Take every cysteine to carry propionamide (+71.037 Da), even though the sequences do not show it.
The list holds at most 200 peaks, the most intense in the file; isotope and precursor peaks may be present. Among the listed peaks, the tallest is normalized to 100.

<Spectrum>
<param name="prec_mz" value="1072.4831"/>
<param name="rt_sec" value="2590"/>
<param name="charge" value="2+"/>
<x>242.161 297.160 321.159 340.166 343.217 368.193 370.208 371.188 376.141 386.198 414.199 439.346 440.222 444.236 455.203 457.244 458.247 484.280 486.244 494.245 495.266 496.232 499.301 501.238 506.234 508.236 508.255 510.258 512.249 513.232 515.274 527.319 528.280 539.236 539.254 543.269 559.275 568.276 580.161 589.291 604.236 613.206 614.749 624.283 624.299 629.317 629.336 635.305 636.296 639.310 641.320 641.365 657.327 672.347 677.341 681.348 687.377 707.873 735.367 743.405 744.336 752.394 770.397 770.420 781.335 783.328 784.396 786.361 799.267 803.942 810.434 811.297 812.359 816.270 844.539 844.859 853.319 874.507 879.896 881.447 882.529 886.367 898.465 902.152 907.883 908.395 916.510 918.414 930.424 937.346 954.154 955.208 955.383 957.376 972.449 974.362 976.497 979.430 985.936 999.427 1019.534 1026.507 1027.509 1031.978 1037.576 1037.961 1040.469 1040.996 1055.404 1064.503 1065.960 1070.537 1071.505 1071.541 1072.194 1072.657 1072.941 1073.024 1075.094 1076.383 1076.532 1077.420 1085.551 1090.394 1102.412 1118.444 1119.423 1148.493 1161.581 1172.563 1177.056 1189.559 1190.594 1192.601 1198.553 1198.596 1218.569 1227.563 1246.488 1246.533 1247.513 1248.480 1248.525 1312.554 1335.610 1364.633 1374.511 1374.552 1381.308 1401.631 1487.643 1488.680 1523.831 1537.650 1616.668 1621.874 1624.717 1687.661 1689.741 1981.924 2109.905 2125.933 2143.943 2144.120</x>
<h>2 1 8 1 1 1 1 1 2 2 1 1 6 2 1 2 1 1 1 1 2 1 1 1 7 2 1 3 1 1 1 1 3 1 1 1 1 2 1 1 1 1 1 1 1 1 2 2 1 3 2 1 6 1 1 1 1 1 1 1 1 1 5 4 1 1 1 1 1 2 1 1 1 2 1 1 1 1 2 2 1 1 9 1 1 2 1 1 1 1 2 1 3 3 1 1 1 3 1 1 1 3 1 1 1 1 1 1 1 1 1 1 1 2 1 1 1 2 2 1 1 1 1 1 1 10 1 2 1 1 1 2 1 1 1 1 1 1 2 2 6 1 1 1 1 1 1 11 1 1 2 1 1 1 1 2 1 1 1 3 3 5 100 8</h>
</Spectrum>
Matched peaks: [(321.159, "y2"), (506.234, "y4"), (781.335, "y6"), (955.383, "y7"), (1118.444, "y8"), (1246.488, "y9"), (1374.552, "y10"), (1487.643, "y11"), (744.336, "y11²⁺"), (1616.668, "y12"), (879.896, "y14²⁺"), (979.430, "y16²⁺"), (386.198, "b4"), (457.244, "b5"), (528.280, "b6"), (657.327, "b7"), (770.397, "b8"), (898.465, "b9"), (1026.507, "b10"), (297.160, "b3-H2O"), (368.193, "b4-H2O"), (440.222, "b5-NH3"), (510.258, "b6-H2O"), (639.310, "b7-H2O"), (752.394, "b8-H2O"), (881.447, "b9-NH3"), (1172.563, "b11-NH3"), (2143.943, "parent"), (370.208, "internal LQQ"), (613.206, "internal QYCM[Oxidation]"), (458.247, "b5 iso1"), (1027.509, "b10 iso1")]
Best match: VSQAAAELQQYCM[Oxidation]QNACK (very high)
Monoisotopic mass: 2142.9496 Da
Share of listed intensity explained: 54%
Bond coverage: 12 of 17
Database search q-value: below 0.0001
Source protein: Guanine nucleotide-binding protein G(I)/G(S)/G(O) subunit gamma-10 (GNG10, P50151)
Species: Homo sapiens
Neutral mass: 2142.952 Da
Order not shown by the fragments: V1-S2, Q3-A4, M13-Q14, N15-A16, C17-K18

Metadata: Sample: Homo sapiens. Recorded for this sample: material: cerebral cortex; clinical group: chronic traumatic encephalopathy; extract: sarkosyl-insoluble fraction. The sample was digested using trypsin. MS used: timsTOF Pro.